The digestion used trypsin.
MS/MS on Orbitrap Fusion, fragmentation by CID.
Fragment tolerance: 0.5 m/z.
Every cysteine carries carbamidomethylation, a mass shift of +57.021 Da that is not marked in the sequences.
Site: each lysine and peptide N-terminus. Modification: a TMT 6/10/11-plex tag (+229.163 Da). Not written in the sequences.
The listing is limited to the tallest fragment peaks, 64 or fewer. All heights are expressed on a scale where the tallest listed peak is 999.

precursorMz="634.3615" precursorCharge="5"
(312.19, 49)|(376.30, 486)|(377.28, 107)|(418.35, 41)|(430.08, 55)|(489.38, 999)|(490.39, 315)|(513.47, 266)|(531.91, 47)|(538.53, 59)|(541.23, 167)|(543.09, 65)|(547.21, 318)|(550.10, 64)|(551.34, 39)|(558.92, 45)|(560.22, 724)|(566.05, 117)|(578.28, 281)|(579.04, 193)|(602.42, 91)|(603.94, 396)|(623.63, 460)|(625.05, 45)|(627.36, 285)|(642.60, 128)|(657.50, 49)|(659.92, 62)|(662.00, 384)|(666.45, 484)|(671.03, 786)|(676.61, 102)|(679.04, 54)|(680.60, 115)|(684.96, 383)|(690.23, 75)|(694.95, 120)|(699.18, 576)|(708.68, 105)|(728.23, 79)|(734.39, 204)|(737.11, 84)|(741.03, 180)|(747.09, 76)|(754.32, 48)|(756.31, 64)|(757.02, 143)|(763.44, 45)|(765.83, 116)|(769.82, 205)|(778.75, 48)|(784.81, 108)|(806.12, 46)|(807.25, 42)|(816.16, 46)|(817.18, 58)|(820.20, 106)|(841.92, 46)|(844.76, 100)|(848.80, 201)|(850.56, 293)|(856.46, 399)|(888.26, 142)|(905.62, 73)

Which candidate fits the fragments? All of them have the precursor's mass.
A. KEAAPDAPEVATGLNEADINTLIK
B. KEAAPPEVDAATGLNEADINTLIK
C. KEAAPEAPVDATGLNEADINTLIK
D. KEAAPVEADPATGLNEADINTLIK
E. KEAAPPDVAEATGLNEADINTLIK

The answer is KEAAPEAPVDATGLNEADINTLIK, option C.

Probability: 99%
Peak annotations: 376.30 (y1) | 377.28 (y1 isotope) | 489.38 (y2) | 490.39 (y2 isotope) | 578.28 (b7++) | 602.42 (y3) | 623.63 (y9++) | 676.61 (b9++) | 680.60 (y10++) | 737.11 (y11++) | 765.83 (y12++) | 816.16 (y13++) | 820.20 (b12++) | 848.80 (b13++)